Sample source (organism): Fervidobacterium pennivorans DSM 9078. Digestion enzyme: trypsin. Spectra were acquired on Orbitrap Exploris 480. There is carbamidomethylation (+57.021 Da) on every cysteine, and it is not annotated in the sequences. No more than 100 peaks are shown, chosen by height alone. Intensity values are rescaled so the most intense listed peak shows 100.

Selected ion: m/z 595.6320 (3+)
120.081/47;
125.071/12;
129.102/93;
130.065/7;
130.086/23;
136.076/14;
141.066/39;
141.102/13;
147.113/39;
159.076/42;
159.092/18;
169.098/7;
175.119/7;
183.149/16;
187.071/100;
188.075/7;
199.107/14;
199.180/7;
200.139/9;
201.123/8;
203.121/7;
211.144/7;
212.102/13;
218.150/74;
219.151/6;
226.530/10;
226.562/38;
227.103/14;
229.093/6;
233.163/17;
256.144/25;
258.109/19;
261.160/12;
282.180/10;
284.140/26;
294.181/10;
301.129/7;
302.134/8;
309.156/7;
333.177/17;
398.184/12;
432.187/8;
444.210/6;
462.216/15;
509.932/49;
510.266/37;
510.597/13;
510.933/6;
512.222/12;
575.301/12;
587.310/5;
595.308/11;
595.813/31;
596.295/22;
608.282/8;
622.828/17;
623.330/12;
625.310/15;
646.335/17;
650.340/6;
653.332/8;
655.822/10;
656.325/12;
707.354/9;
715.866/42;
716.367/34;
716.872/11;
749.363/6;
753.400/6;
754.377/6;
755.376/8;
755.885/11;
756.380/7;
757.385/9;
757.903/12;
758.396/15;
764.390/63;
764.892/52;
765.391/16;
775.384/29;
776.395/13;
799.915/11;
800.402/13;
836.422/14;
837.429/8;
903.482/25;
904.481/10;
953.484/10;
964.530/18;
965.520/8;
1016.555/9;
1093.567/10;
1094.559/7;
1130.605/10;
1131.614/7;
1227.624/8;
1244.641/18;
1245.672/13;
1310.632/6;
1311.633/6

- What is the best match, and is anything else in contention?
  - ADAPWNNLKEAIEDAK | 0.99

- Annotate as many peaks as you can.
  y1 147.11, y2 218.15, y3 333.18, y4 462.22, y5 575.30, y6 646.34, y7 775.38, y8 903.48, y9 1016.56, y10 1130.61, y11 1244.64, y11++ 622.83, y12++ 715.87, y13++ 764.39, y13+++ 509.93, y14++ 799.92, b2 187.07, b3 258.11, y1-H2O 129.10, y1-NH3 130.09, y2-H2O 200.14, y2-NH3 201.12, y4-H2O 444.21, y11-NH3 1227.62, y12-NH3++ 707.35, y13-H2O++ 755.38, y13-NH3++ 755.89, b12-H2O++ 653.33, a2 159.08, int(AP-CO) 141.10, int(AP) 169.10, int(NN) 229.09, int(PW-CO) 256.14, int(PW) 284.14, int(WN) 301.13, int(PWN) 398.18, int(PWNN) 512.22, int(PWNNL) 625.31, int(PWNNLK) 753.40, imm W 159.09, b2 iso1 188.08, y2 iso1 219.15, y13+++ iso1 510.27, y13+++ iso2 510.60, y13+++ iso3 510.93, y11++ iso1 623.33, y12++ iso1 716.37, y12++ iso2 716.87, y13-NH3++ iso1 756.38, y13++ iso1 764.89, y13++ iso2 765.39, y8 iso1 904.48, y10 iso1 1131.61